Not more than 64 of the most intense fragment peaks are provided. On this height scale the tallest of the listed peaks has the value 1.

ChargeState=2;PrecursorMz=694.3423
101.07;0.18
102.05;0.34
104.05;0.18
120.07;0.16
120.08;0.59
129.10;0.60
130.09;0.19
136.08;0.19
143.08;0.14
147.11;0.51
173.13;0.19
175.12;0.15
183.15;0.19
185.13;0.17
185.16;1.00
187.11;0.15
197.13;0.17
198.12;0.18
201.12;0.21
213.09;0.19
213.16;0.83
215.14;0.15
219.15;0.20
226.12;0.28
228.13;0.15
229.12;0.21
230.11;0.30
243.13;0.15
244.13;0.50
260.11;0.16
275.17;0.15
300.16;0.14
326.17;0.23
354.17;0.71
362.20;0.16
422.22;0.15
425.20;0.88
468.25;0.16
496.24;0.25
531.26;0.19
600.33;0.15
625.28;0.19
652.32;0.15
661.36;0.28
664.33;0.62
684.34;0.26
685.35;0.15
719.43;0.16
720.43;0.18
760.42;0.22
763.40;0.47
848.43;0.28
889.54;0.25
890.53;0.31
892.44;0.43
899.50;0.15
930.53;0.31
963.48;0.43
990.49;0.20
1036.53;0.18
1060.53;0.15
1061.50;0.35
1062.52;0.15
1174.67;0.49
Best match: [Gln->pyro-Glu]-QEIAAEVAEM[Oxidation]VAK (0.99)
Molecular formula: C59H98N14O22S
Theoretical neutral mass: 1386.6701 Da
Cleavages seen: 6 of 12
Protein match: Bifunctional protein FolD (folD, A0A6N2XJV3)
Residues: 15-27
Taxon: Bacteroides intestinalis
Order not fixed by the main ion series: Q1-I3, A8-A12
Fragment matches: {"imm(Q)": 101.07, "imm(E)": 102.05, "imm(M)": 104.05, "y1-H2O+": 129.10, "y1-NH3+": 130.09, "y1+": 147.11, "y2-NH3+": 201.12, "a2+": 213.09, "int. AEV": 300.16, "a3+": 326.17, "b3+": 354.17, "b4+": 425.20, "b5+": 496.24, "y6-CH4SO+": 600.33, "b6+": 625.28, "y6+": 664.33, "y7+": 763.40, "y8+": 892.44, "y9+": 963.48}

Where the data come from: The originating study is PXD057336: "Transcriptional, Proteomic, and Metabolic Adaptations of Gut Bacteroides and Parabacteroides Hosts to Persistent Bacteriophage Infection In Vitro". Digestion was done with trypsin. The peptide ions were fragmented by HCD; the mass spectrometer was Orbitrap Exploris 480.